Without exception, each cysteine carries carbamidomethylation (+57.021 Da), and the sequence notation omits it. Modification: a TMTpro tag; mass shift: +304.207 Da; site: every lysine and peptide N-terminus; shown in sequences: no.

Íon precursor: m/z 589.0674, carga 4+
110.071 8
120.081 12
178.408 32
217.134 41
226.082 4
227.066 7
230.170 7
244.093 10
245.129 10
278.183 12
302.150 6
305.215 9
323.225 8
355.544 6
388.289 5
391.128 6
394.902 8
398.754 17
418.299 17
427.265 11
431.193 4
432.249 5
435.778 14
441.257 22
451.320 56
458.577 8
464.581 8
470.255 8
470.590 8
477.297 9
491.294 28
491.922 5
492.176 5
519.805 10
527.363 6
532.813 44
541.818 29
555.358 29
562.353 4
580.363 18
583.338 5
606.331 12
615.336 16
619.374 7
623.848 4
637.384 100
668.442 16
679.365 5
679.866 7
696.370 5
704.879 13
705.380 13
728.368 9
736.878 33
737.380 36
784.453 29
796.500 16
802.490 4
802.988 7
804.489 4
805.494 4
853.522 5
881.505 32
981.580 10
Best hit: LHLQGQTM(+15.99)QDPFGEK (confident)
Mods: oxidation on M8
Monoisotopic mass: 2352.2393 Da
Precursor error: +0.5 ppm
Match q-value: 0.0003
From protein: Ubiquitin-conjugating enzyme E2 Z (UBE2Z, Q9H832)
Position in protein: 290-304
Measured neutral mass: 2352.240 Da
Annotation: y1+ 451.320, y2+ 580.363, y3+ 637.384, y4+ 784.453, y5+ 881.505, y5++ 441.257, b1+ 418.299, b2+ 555.358, b2++ 278.183, b3+ 668.442, b4+ 796.500, b4++ 398.754, b5+ 853.522, b5++ 427.265, b6+ 981.580, b6++ 491.294, b7++ 541.818, b8++ 615.336, b9++ 679.365, b10++ 736.878, y2-H2O+ 562.353, y3-H2O+ 619.374, y5-H2O++ 432.249, b7-H2O++ 532.813, b8-H2O++ 606.331, b10-NH3++ 728.368, a2+ 527.363, internal PF-CO 217.134, internal QD 244.093, internal PF 245.129, internal PFG 302.150, internal M(+15.99)QD 391.128, internal PFGE 431.193, internal TM(+15.99)QD 492.176, immonium H 110.071, immonium F 120.081, cleaved tag 305.215, b9++ iso1 679.866, b10++ iso1 737.380

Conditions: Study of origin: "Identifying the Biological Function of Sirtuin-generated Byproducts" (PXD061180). The sample was sourced from Homo sapiens. Experimental condition: strain: HCT116; material: cell lysate; extract: soluble fraction after 48-58 °C heat gradient; multiplexed treatments: water control, O-acetyl-ADP-ribose, ADP-ribose, nicotinamide, NAD, AMP (1 mM each). The proteins were cleaved with trypsin. Fragmentation: HCD; instrument: Orbitrap Fusion Lumos.